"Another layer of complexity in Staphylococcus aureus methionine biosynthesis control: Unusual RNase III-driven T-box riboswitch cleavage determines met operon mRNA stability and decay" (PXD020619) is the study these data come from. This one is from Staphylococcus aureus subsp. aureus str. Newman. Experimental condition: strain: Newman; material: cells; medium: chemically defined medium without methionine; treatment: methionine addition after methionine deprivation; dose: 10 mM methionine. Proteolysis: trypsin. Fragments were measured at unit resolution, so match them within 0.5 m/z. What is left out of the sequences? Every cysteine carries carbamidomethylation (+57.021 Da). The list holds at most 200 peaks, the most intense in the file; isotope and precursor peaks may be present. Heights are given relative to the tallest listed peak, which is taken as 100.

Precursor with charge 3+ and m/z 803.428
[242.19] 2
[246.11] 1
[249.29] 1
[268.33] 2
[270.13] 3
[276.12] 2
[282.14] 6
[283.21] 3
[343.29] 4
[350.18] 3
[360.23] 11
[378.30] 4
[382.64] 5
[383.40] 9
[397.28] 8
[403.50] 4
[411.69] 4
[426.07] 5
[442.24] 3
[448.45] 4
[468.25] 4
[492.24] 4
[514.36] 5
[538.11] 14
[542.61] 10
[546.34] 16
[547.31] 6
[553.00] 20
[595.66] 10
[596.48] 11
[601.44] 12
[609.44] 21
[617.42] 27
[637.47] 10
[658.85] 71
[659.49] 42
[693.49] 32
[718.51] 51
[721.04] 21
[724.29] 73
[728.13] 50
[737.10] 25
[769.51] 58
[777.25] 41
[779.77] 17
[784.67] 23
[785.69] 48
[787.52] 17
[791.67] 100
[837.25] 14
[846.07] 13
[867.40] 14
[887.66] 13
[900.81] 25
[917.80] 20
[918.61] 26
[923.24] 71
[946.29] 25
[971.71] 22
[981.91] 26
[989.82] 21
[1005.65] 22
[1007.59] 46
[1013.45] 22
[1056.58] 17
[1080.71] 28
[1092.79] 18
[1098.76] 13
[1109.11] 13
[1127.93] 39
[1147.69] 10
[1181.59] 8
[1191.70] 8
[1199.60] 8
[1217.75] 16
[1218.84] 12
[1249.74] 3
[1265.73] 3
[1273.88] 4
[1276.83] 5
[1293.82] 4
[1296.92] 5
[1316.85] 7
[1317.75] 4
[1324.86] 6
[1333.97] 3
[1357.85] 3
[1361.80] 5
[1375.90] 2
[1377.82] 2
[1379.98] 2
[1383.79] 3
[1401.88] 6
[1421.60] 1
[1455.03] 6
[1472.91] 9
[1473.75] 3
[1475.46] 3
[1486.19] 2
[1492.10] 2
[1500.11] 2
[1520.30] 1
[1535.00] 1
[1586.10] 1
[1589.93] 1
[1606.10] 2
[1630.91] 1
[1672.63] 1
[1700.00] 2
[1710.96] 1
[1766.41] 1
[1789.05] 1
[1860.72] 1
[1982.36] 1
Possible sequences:
1. LVFAGSTTTEPIVSSLSTAYDIK[Label:13C(6)15N(2)], confident, 99%
Formula: C102[13C]6H174N22[15N]2O37; Theoretical neutral mass: 2407.2614 Da; Explained intensity: 46%; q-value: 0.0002; Species: Staphylococcus aureus; Precursor neutral mass: 2407.262 Da
Fragment assignments: 268.33 is y2+, 360.23 is b3+, 383.40 is y3+, 546.34 is y4+, 547.31 is y4+ iso1, 553.00 is b11++, 596.48 is y11++, 609.44 is b12++, 617.42 is y5+, 658.85 is b13++, 693.49 is b14-H2O++, 718.51 is y6+, 737.10 is b15-H2O++, 787.52 is y7-H2O+, 837.25 is b17-H2O++, 846.07 is b17++, 867.40 is y16++, 887.66 is b18-H2O++, 917.80 is y17++, 918.61 is y8+, 923.24 is b19-H2O++, 989.82 is y19++, 1005.65 is y9+, 1007.59 is b10+, 1013.45 is b20++, 1092.79 is y10+, 1098.76 is y21++, 1127.93 is b22++, 1191.70 is y11+, 1217.75 is b12+, 1218.84 is b12+ iso1, 1316.85 is b13+, 1317.75 is b13+ iso1, 1383.79 is y13-H2O+, 1401.88 is y13+, 1472.91 is b15-H2O+, 1473.75 is b15-H2O+ iso1